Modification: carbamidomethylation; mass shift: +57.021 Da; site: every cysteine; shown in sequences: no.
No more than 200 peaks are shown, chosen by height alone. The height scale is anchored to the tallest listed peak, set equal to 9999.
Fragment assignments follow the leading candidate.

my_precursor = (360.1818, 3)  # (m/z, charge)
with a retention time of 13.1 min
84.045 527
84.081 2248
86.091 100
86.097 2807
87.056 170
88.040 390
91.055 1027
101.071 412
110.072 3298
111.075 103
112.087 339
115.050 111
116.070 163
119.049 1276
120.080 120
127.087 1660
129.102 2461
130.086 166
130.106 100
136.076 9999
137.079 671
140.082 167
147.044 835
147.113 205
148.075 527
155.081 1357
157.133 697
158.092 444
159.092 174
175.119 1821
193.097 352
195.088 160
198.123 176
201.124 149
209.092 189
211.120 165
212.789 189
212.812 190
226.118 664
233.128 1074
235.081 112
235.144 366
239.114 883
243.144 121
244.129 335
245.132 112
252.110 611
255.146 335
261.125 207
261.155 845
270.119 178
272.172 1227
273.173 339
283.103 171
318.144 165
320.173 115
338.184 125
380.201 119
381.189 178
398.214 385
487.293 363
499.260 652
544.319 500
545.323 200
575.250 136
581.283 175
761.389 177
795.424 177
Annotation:
imm. K-NH3	84.081
imm. N	87.056
imm. H	110.072
imm. H 13C	111.075
y1-H2O	129.102
y1-NH3	130.086
y1-H2O 13C	130.106
imm. Y	136.076
imm. Y 13C	137.079
y1	147.113
a2	193.097
y2-H2O	243.144
y2-NH3	244.129
y2-NH3 13C	245.132
y2	261.155
b3	318.144
int. VTH-H2O	320.173
int. VTH	338.184
y3-H2O	380.201
y3-NH3	381.189
y3	398.214
y4	499.260
y6	761.389
Peptide matches:
- YGPYVTHNK	confident
Modifications: none; Elemental formula: C50H71N13O14; Mass error: -0.7 ppm; Explained intensity: 49%; Bonds covered: 5 of 8; Residues the ladder does not order: Y1-P3, Y4-V5

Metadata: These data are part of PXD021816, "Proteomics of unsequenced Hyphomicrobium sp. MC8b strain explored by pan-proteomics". The sample was taken from Hyphomicrobium sp. MC8b. Conditions of this sample: strain: MC8b; material: cells; medium: mineral minimal medium; time: exponential phase; genome: PRJEB40967. Enzyme: trypsin. Spectrometer: Q Exactive HF.